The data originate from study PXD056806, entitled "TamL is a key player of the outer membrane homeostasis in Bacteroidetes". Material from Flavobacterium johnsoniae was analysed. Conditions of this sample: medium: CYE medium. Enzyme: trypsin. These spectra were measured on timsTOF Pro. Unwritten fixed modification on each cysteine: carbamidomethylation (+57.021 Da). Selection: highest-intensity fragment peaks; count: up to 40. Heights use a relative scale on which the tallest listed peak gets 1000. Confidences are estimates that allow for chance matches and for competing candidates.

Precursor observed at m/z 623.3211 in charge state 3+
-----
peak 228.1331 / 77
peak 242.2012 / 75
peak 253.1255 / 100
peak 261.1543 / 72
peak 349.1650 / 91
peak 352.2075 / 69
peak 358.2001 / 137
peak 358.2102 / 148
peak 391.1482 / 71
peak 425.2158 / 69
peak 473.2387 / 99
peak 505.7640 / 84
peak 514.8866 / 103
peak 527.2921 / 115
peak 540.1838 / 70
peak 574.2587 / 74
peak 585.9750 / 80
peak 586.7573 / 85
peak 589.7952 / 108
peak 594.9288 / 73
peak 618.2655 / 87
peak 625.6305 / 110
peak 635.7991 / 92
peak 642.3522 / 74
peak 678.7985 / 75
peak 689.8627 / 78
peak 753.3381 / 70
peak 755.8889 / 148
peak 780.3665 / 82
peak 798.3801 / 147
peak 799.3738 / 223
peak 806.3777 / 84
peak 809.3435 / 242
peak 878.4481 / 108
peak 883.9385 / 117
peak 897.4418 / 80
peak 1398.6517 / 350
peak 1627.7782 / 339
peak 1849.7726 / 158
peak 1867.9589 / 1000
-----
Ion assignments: [(261.1543, "y2 +NK"), (358.2102, "y3 +P"), (473.2387, "y4 +D"), (349.1650, "y6^2 +SH"), (798.3801, "y7 +T"), (897.4418, "y8 +V"), (505.7640, "y9^2 +I"), (635.7991, "y11^2 +ME"), (755.8889, "b13^2"), (780.3665, "y7-H2O"), (527.2921, "b9-NH3^2"), (689.8627, "b12-NH3^2"), (1867.9589, "parent"), (425.2158, "internal VTSH")]
Proposed peptide: IKNLEMEIVTSHDPNK
Estimated probability: 0.99
Theoretical neutral mass: 1866.9509 Da
Explained intensity: 42%
Backbone bonds with an ion: 8 of 15
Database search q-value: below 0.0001